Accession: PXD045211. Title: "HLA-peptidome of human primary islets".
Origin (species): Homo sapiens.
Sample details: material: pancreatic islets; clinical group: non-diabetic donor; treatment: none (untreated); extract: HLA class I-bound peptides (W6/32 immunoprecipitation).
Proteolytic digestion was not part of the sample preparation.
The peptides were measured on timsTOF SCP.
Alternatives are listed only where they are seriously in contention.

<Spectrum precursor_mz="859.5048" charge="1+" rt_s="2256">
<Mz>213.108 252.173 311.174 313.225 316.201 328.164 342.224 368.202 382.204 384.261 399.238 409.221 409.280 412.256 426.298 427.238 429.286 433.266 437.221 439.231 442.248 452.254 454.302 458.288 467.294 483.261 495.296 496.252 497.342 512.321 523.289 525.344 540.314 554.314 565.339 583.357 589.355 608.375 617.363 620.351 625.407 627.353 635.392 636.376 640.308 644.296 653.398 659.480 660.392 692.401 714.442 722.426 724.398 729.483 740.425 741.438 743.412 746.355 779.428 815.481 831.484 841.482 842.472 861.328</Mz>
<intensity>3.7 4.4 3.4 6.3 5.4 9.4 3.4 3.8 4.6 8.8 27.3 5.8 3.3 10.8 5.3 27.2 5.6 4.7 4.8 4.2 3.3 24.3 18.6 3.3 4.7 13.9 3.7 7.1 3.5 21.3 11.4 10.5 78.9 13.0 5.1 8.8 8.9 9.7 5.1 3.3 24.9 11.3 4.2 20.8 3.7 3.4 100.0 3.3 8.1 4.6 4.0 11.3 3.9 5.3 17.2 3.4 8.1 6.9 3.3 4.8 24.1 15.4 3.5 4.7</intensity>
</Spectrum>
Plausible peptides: {"AQAGVLIST": "99%"}
Elemental formula: C37H66N10O13 | Monoisotopic mass: 858.4811 Da | Precursor error: +19.1 ppm | Intensity explained: 49% | Cleavages seen: 7 of 8 | Source protein: F-box only protein 11 (FBXO11, Q86XK2) | Taxon: Homo sapiens | Neutral mass: 858.498 Da | Order not fixed by the main ion series: A1-Q2
Peak identities:
y4 433.266
y6 +GV 589.355
y7 +A 660.392
b4 328.164
b6 +VL 540.314
b7 +I 653.398
b8 +S 740.425
b5-H2O 409.221
b6-NH3 523.289
b7-H2O 635.392
b7-NH3 636.376
b8-H2O 722.426
a6 512.321
a7 625.407
parent-H2O 841.482
b8 isotope 741.438
parent-H2O isotope 842.472